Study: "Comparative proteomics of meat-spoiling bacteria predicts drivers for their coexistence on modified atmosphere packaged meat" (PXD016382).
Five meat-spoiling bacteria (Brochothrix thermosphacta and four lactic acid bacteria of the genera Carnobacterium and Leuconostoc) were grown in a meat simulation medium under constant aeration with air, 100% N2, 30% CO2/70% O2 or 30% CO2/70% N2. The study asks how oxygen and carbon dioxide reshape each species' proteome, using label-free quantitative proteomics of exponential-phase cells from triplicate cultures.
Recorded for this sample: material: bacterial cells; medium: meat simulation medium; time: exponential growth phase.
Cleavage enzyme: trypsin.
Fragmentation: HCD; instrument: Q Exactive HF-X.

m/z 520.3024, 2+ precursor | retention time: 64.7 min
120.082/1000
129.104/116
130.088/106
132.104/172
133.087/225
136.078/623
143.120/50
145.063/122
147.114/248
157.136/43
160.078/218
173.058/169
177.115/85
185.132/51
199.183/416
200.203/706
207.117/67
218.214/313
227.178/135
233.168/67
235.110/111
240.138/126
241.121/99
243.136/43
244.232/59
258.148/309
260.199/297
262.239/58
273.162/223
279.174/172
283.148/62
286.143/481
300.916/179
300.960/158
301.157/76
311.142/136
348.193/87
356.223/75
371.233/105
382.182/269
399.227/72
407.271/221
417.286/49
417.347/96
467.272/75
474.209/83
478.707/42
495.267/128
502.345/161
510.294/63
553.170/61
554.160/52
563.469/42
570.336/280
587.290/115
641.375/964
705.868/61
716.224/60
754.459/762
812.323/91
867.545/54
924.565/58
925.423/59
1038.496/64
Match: N[+0.9840]GLIAYFLK (confident)
Formula: C51H78N10O13
Monoisotopic mass: 1038.5750 Da
Backbone bonds with an ion: 8 of 8
Observed mass: 1038.590 Da
Residues the ladder does not order: none
Matched peaks:
m/z 147.11: y1
m/z 260.20: y2
m/z 407.27: y3
m/z 570.34: y4
m/z 641.38: y5
m/z 754.46: y6
m/z 867.55: y7
m/z 924.57: y8
m/z 173.06: b2
m/z 286.14: b3
m/z 399.23: b4
m/z 129.10: y1-H2O
m/z 130.09: y1-NH3
m/z 145.06: a2
m/z 258.15: a3
m/z 371.23: a4
m/z 157.14: int IA-CO
m/z 185.13: int IA
m/z 199.18: int LI-CO
m/z 207.12: int AY-CO
m/z 227.18: int LI
m/z 235.11: int AY
m/z 283.15: int YF-CO
m/z 311.14: int YF
m/z 348.19: int IAY
m/z 382.18: int AYF
m/z 495.27: int IAYF
m/z 120.08: imm. F
m/z 136.08: imm. Y